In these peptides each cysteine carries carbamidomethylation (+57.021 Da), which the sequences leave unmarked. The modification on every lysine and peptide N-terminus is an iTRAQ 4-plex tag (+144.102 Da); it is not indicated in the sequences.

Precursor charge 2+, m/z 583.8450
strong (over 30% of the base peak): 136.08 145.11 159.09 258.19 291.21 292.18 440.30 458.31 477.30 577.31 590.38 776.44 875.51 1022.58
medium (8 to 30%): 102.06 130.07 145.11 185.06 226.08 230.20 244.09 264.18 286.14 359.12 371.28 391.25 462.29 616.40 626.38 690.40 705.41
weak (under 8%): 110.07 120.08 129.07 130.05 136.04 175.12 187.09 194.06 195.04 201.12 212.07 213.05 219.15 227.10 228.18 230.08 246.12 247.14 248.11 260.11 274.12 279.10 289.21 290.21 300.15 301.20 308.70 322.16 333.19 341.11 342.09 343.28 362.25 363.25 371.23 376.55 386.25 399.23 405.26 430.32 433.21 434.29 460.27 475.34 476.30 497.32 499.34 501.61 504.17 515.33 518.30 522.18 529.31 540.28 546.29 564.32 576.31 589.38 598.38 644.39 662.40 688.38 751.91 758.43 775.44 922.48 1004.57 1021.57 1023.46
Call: FVADLWK (prob. 99%)
Modified residues: only the fixed ones; Monoisotopic mass: 1165.6739 Da; Explained intensity: 54%; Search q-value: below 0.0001; Protein: Myosin-11 (Myh11, O08638); Protein positions: 614-620; Neutral mass: 1165.675 Da; Order not fixed by the main ion series: none
Annotation: y1 +K at 291.21; y2 +W at 477.30; y3 +L at 590.38; y4 +D at 705.41; y5 +A at 776.44; y6 +V at 875.51; b1 +F at 292.18; b2 +V at 391.25; b3 +A at 462.29; b4 +D at 577.31; b5 +L at 690.40; y2-NH3 at 460.27; y4-NH3 at 688.38; y5-H2O at 758.43; a1 at 264.18; a2 at 363.25; a3 at 434.29; a5 at 662.40; int(VAD) at 286.14; int(ADL) at 300.15; int(VADL) at 399.23; imm(F) at 120.08; imm(W) at 159.09; whole tag at 145.11

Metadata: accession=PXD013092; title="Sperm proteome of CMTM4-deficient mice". Species: Mus musculus. Sample details: material: sperm; itraq mix: Cmtm4 knockout and wild type. Protease used: trypsin. Instrument = Q Exactive.